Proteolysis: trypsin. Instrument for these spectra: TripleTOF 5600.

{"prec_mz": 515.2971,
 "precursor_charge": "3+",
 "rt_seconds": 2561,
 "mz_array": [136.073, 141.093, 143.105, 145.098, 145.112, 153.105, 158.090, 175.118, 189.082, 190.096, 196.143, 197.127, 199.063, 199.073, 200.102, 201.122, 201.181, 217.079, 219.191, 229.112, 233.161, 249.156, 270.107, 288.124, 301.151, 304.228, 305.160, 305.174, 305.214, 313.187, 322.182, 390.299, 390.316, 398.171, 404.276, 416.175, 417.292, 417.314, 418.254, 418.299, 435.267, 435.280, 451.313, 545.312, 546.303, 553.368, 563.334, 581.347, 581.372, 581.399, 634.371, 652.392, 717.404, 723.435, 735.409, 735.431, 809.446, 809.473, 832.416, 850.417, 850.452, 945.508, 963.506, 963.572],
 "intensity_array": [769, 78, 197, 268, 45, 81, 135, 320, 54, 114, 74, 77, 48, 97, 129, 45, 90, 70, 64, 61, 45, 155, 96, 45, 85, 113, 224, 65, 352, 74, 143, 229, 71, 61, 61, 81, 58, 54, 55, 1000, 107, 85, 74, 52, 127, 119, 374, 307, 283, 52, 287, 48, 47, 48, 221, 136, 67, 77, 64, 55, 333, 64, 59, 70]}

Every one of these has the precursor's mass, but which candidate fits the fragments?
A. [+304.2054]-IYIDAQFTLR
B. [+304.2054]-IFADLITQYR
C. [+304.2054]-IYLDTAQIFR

Chosen: C ([+304.2054]-IYLDTAQIFR). Series b and y, matched ions: 5 for A, 2 for B and 9 for C.

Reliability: confident, 99%
What each peak is: b1 = 418.299 | imm. Y = 136.073 | y4 = 563.334 | cleaved tag = 305.214 | y7 = 850.452 | y1 = 175.118 | y5 = 634.371 | a1 = 390.299 | y2-NH3 = 305.160 | y6 = 735.409 | y2 = 322.182 | y1-NH3 = 158.090 | int(AQ) = 200.102 | y4-NH3 = 546.303 | a2 = 553.368 | y3 = 435.267 | int(TAQ) = 301.151 | b4 = 809.473 | int(AQI) = 313.187 | y7-H2O = 832.416 | y8-H2O = 945.508 | y6-H2O = 717.404